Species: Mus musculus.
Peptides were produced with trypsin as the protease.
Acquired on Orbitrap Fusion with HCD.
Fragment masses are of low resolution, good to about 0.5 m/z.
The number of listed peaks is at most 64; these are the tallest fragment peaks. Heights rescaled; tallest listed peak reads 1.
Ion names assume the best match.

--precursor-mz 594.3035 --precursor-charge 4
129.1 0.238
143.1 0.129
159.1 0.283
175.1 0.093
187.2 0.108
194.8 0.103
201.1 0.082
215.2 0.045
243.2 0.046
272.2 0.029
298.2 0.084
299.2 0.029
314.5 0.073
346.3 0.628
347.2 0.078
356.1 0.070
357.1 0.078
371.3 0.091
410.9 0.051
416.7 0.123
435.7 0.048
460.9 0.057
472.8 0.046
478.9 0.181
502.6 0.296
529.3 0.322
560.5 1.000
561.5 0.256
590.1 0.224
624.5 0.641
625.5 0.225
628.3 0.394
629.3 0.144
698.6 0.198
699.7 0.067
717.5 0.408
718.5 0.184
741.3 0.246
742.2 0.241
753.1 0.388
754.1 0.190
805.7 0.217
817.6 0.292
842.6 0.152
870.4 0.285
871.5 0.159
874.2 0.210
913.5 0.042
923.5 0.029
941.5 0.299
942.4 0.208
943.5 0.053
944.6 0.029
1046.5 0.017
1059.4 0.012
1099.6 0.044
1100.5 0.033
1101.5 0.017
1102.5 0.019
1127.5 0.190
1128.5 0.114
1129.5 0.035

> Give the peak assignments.
175.1 → y1 +R
194.8 → y3++ +GR
346.3 → y6++ +ACE
560.5 → y10++
624.5 → y11++ +K
416.7 → y11+++
717.5 → y12++ +W
478.9 → y12+++
753.1 → y13++ +A
502.6 → y13+++
817.6 → y14++ +E
874.2 → y15++ +L
529.3 → b4
741.3 → b6 +VL
870.4 → b7 +E
435.7 → b7++
941.5 → b8 +A
1127.5 → b9 +W
842.6 → b14++
129.1 → a1
913.5 → a8
1099.6 → a9
371.3 → b6++ or y3-NH3
628.3 → b5 or b10++
590.1 → precursor-H2O++++
159.1 → immonium W
871.5 → b7 iso1
942.4 → b8 iso1
1128.5 → b9 iso1

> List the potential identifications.
RENEVLEAWKSLLDACEGRR
Est. probability: 0.99

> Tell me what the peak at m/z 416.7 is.
The identity of the m/z 416.7 peak is y11+++: the last 11 residues (KSLLDACEGRR), charge 3+.

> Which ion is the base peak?
You are looking at y10++ at m/z 560.5, which corresponds to the last 10 residues (SLLDACEGRR), charge 2+.